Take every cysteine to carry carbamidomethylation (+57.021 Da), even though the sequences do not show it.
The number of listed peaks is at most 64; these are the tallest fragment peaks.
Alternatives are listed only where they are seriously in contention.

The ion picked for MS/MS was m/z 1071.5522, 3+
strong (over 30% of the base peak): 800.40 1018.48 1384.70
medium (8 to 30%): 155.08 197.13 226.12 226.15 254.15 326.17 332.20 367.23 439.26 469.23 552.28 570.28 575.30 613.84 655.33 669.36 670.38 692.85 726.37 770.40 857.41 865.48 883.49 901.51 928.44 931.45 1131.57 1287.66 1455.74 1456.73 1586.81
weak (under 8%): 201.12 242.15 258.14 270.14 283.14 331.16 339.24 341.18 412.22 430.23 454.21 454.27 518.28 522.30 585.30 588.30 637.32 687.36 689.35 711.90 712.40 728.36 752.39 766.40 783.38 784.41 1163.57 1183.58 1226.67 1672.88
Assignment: VTSAAGTVTLPVEITDAMAPGVLSMPQGWGQK
Confidence: confident, 99%
Runners-up: none found
Monoisotopic mass: 3211.6257 Da
Error: +2.8 ppm
Backbone bonds with an ion: 17 of 31
Measured neutral mass: 3211.635 Da
Peak assignments:
* 155.08 = int(PG)
* 197.13 = int(PV)
* 201.12 = b2
* 226.12 = int(PQ)
* 254.15 = int(PGV)
* 258.14 = y2-NH3
* 270.14 = b3-H2O
* 283.14 = int(PQG)
* 326.17 = int(PVE)
* 331.16 = int(TSAA)
* 332.20 = y3
* 341.18 = b4-H2O
* 367.23 = int(PGVL)
* 412.22 = b5-H2O
* 430.23 = b5
* 439.26 = int(LPVE)
* 469.23 = b6-H2O
* 518.28 = y4
* 570.28 = b7-H2O
* 575.30 = y5
* 588.30 = b7
* 655.33 = int(PVEITD)
* 669.36 = b8-H2O
* 687.36 = b8
* 692.85 = y13++
* 728.36 = y14++
* 770.40 = b9-H2O
* 783.38 = y7-NH3
* 800.40 = y7
* 883.49 = b10-H2O
* 901.51 = b10
* 928.44 = y18-H2O++
* 931.45 = y8
* 1018.48 = y9
* 1131.57 = y10
* 1226.67 = b13
* 1287.66 = y12
* 1384.70 = y13
* 1455.74 = y14
* 1456.73 = y14 isotope
* 1586.81 = y15

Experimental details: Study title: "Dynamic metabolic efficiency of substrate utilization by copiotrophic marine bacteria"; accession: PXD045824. The study's record names Alteromonas macleodii and Ruegeria pomeroyi DSS-3. Recorded for this sample: strain: DSS-3; material: cells; medium: acetate. The digesting enzyme was trypsin. Data were collected on Orbitrap Fusion.